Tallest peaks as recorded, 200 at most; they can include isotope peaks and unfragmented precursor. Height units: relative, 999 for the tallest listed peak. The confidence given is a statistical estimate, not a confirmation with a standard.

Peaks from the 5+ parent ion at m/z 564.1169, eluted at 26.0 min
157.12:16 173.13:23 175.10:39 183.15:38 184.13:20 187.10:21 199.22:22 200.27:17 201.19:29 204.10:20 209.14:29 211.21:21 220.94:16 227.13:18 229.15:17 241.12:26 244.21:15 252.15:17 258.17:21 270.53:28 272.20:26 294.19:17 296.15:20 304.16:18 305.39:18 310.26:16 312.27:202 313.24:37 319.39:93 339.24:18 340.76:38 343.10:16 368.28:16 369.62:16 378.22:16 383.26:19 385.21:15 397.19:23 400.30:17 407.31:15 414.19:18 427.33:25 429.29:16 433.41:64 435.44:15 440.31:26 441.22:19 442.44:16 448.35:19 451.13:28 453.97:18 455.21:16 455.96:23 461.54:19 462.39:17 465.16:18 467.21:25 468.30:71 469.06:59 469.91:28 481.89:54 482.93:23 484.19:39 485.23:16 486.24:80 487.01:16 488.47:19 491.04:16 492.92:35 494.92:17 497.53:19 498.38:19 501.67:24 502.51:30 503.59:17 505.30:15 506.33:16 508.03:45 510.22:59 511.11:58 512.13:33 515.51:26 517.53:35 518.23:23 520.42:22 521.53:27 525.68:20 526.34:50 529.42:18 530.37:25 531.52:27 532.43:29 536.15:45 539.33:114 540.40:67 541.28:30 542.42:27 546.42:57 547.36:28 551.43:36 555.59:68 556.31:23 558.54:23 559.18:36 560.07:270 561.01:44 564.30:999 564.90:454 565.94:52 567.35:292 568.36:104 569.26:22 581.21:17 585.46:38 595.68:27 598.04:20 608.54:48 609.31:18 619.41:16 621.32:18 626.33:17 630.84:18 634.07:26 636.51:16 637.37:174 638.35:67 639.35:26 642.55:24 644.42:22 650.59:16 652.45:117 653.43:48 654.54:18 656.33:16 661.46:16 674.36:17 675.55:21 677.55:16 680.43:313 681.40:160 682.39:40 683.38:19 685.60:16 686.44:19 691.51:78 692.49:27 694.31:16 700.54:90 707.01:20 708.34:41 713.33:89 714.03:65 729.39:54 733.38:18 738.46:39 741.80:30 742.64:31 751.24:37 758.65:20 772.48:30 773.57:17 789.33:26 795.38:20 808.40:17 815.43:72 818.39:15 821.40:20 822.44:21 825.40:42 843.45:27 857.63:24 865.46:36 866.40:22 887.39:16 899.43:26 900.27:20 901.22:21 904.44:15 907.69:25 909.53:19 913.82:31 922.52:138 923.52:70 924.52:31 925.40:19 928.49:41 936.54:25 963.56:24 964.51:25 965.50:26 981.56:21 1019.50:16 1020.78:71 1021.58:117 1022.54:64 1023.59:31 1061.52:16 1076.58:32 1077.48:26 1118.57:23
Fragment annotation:
y1 175.10
b2-NH3 241.12
b2 258.17
y2 312.27
y5(2+) 319.39
b6(2+) 340.76
y3 427.33
a4 440.31
b4 468.30
b9(2+) 502.51
b5 567.35
b5 isotope 568.36
y5 637.37
y5 isotope 638.35
a6 652.45
b6 680.43
b6 isotope 681.40
y6 738.46
y7 825.40
y8 922.52
y8 isotope 923.52
y9 1019.50
y19(2+) 1020.78
y10 1076.58
y10 isotope 1077.48
Candidates, best first:
  TRPIVLPPETRPLNGVGPPSTPLDHR (prob. 0.99)
Modifications: none
Calculated monoisotopic mass: 2815.5457 Da
Precursor error: +0.9 ppm
Share of listed intensity explained: 25%
Backbone bonds with an ion: 15 of 25
Organism: Mus musculus
Order taken from the database: T1-R2, P3-I4, P8-E9, T10-V16, P22-L23

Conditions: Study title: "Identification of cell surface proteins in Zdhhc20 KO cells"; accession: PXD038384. The sample was sourced from Mus musculus. The sample: material: pancreatic cancer cells; genotype: wild type (parental); extract: cell surface biotinylation enrichment. Enzyme: trypsin. Tandem mass spectra were obtained on Orbitrap Fusion Lumos by means of HCD fragmentation. Expect fragment mass errors of up to 0.5 m/z.